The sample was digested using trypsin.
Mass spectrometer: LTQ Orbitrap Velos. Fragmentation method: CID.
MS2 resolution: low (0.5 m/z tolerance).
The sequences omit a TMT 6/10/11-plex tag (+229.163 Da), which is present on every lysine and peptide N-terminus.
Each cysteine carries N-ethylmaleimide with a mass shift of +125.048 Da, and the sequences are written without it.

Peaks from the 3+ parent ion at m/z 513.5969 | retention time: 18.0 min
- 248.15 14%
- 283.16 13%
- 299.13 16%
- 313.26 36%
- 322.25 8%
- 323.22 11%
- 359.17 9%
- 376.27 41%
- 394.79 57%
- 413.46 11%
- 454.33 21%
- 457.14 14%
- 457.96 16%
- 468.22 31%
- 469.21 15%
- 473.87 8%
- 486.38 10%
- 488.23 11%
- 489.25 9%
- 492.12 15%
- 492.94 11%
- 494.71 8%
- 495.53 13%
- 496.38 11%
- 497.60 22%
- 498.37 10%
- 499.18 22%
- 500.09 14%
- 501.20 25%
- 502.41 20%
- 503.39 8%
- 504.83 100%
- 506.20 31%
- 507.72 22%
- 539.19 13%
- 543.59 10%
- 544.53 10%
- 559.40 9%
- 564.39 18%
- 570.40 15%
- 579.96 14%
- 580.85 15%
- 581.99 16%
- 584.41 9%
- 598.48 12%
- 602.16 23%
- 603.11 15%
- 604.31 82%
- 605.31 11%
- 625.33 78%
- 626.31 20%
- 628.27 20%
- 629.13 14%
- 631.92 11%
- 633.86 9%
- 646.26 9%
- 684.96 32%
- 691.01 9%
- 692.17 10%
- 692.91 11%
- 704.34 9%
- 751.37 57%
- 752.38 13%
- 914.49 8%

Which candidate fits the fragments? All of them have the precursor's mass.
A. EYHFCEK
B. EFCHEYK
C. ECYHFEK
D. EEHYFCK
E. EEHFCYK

(D)

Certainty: near certain
Peak identities: 313.26 (b(3)^2), 359.17 (b(1)), 376.27 (y(1)), 394.79 (b(4)^2), 457.96 (y(4)^2), 468.22 (b(5)^2), 488.23 (b(2)), 507.72 (precursor-18^3), 604.31 (y(2)), 605.31 (y(2) M+1), 625.33 (b(3)), 626.31 (b(3) M+1), 751.37 (y(3)), 752.38 (y(3) M+1), 914.49 (y(4))